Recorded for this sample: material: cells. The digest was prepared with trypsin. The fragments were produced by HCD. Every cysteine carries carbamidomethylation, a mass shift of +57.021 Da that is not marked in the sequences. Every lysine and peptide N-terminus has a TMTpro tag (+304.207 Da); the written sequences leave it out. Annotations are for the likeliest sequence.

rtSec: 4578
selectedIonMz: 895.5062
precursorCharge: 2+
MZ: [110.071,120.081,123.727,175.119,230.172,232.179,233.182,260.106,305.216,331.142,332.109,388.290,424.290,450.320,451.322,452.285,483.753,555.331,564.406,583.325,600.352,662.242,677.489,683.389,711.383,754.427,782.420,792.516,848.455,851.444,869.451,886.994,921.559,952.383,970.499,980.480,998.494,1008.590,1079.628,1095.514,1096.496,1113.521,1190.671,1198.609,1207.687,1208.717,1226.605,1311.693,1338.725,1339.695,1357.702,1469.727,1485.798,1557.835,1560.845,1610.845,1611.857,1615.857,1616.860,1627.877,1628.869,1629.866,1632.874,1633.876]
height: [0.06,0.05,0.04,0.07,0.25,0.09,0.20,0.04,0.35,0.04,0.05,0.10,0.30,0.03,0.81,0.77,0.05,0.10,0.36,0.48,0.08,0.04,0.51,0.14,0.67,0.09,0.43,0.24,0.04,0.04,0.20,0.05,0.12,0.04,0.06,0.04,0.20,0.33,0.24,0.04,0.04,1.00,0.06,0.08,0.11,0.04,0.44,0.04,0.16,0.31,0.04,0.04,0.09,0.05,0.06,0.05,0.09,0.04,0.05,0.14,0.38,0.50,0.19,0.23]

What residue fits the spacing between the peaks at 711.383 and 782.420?
Here the gap is 71.037, a match for alanine (A) with its residue mass of 71.037.

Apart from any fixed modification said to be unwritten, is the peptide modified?
No modifications to list.

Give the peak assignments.
451.322 y_1+ +K | 564.406 y_2+ +L | 677.489 y_3+ +L | 792.516 y_4+ +D | 921.559 y_5+ +E | 1008.590 y_6+ +S | 1079.628 y_7+ +A | 1207.687 y_8+ +Q | 1338.725 y_9+ +M | 452.285 b_1+ +F | 583.325 b_2+ +M | 711.383 b_3+ +Q | 782.420 b_4+ +A | 869.451 b_5+ +S | 998.494 b_6+ +E | 1113.521 b_7+ +D | 1226.605 b_8+ +L | 1339.695 b_9+ +L | 1190.671 y_8-NH3+ | 851.444 b_5-H2O+ | 980.480 b_6-H2O+ | 1095.514 b_7-H2O+ | 1096.496 b_7-NH3+ | 424.290 a_1+ | 555.331 a_2+ | 683.389 a_3+ | 754.427 a_4+ | 970.499 a_6+ | 1198.609 a_8+ | 1311.693 a_9+ | 886.994 precursor-NH3++ | 260.106 internal-MQ | 331.142 internal-MQA | 332.109 internal-SED | 120.081 Imm-F | 305.216 intact tag

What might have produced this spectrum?
FMQASEDLLK [99%]